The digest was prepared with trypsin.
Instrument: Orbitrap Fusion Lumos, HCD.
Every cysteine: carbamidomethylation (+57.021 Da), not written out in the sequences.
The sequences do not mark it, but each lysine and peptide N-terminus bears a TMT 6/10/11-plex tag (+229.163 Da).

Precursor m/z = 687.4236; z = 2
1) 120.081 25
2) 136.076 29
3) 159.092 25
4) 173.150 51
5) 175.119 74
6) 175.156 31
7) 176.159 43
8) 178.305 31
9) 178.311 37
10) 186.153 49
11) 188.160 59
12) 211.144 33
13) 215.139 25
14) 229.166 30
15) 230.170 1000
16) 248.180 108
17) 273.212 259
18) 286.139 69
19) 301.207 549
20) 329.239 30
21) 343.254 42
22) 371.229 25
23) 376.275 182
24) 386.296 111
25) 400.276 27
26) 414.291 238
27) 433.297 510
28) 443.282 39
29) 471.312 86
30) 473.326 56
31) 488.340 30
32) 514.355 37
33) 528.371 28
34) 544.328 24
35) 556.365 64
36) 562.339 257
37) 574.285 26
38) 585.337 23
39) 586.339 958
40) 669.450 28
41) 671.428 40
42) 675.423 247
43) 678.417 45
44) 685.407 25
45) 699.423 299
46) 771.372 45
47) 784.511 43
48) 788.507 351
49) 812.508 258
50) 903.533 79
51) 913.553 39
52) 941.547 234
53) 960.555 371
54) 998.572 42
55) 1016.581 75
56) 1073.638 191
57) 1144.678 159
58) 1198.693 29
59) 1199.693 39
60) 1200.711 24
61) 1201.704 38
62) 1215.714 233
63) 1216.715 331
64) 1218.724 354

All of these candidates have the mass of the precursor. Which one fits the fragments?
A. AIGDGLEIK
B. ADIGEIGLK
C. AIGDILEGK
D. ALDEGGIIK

Answer: C
b and y ions matched: 10 for A, 6 for B, 16 for C and 6 for D.

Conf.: 99%
Assignments:
230.17: intact tag
273.21: a1
286.14: int(IGD)
301.21: b1
376.28: y1
386.30: a2
414.29: b2
433.30: y2
471.31: b3
544.33: y3-H2O
562.34: y3
586.34: b4
671.43: a5
675.42: y4
678.42: p-H2O^2+
699.42: b5
784.51: a6
788.51: y5
812.51: b6
903.53: y6
913.55: a7
941.55: b7
960.56: y7
998.57: b8
1073.64: y8